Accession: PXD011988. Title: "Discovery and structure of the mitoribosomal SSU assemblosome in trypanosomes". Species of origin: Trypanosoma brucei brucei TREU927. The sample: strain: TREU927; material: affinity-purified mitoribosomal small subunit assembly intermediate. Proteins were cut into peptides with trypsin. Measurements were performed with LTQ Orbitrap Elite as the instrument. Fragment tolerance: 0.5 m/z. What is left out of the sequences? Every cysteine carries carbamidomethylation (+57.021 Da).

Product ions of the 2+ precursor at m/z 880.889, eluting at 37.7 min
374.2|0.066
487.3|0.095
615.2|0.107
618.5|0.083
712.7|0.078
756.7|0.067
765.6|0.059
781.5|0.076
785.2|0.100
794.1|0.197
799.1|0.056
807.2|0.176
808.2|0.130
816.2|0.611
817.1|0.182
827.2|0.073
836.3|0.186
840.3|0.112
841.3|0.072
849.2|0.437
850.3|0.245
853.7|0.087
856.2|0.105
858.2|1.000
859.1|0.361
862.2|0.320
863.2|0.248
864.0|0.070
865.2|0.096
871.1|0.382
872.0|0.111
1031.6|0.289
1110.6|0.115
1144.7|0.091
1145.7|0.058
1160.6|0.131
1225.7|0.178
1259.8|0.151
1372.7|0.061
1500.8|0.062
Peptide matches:
* CNNFDSNQYMLINK (90%)
Modified residues: only the fixed ones
Theoretical neutral mass: 1759.7658 Da
Intensity explained: 10%
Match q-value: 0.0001
From protein: Metallo-beta-lactamase domain-containing protein (Tb08.26A17.700, Q57XC4)
Position in protein: 68-81
Observed mass: 1759.763 Da
Order not shown by the fragments: C1-N3, S6-Q8, N13-K14
Peak assignments:
| m/z | ion |
|---|---|
| 374.2 | y3 |
| 487.3 | y4 |
| 618.5 | y5 |
| 781.5 | y6 |
| 1110.6 | y9 |
| 1225.7 | y10 |
| 1372.7 | y11 |
| 1500.8 | b12 |